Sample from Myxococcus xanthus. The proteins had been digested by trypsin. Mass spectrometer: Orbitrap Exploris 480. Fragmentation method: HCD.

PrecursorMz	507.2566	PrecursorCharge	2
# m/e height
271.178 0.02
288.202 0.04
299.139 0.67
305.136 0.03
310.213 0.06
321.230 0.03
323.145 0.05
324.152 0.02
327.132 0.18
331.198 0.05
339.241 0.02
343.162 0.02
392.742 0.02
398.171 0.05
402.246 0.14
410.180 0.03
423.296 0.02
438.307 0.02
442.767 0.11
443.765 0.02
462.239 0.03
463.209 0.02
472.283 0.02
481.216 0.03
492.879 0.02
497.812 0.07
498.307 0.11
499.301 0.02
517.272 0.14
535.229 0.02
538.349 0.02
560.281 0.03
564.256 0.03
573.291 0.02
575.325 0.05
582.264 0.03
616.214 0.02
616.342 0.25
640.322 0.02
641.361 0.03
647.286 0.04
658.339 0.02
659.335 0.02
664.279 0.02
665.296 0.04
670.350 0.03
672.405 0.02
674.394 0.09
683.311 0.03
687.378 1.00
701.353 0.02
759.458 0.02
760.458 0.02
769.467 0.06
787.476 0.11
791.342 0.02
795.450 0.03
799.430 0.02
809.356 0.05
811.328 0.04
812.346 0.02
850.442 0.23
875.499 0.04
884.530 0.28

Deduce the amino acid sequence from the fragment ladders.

For the precursor at m/z 507.2566 in charge state 2+, the neutral mass is 1012.499 Da.

For the y series, read from the C-terminus and start from water plus a proton (19.018):
y2 288.202: +269.184 = maybe L/I + R; order not shown
y3 402.246: +114.044 = N
y4 517.272: +115.026 = D
y5 616.342: +99.070 = V
y6 687.378: +71.036 = A
y7 850.442: +163.064 = Y
From the last y ion up to MH+: 163.06 = Y

Stepping through the b ions from the N-terminus, beginning from a proton (1.007):
b2 327.132: +326.125 = possibly Y + Y
b3 398.171: +71.039 = A

So far the sequence reads YYAVDN<gap 269.184>, with masses in place of the unread parts.

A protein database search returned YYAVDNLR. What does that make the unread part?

- LR: calculated 269.185, observed 269.184
The peptide's calculated mass is 1012.498 Da.

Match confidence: 0.99
Peak assignments: y2-NH3 271.178; y2 288.202; a2 299.139; b2 327.132; internal-DNL 343.162; b3 398.171; y3 402.246; y4 517.272; y5 616.342; y6-NH3 670.350; y6 687.378; y7 850.442
Likely interfering peptide: KPLVIMSPK (2+, m/z 506.81): y3 331.198; b3 339.241; b4 438.307; y4 462.239; y5 575.325; y6 674.394; b7 769.467; y7 787.476; y8 884.530